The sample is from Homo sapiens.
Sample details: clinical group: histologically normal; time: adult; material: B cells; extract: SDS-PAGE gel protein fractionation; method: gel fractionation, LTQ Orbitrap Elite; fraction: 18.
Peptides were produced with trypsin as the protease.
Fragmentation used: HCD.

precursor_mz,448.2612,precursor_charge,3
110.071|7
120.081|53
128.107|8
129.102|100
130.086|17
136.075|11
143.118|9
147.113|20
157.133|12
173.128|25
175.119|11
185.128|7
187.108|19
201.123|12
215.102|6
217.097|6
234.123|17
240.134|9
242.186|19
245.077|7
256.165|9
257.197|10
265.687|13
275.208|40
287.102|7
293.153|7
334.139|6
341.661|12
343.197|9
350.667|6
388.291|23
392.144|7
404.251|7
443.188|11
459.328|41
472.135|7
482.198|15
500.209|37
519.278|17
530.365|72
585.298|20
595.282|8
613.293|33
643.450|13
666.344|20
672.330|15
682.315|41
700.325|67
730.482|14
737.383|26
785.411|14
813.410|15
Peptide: (carb)-ERNGLSLAALKK
Match confidence: 75%
Alternative assignments: AQSREQLAALKK (confidence 10%)
Measured neutral mass: 1341.762 Da
Ions assigned (best match):
147.113  y1
275.208  y2
388.291  y3
459.328  y4
530.365  y5
265.687  y5^2+
643.450  y6
730.482  y7
129.102  y1-H2O
130.086  y1-NH3
257.197  y2-H2O
256.165  LAA internal
343.197  SLAA internal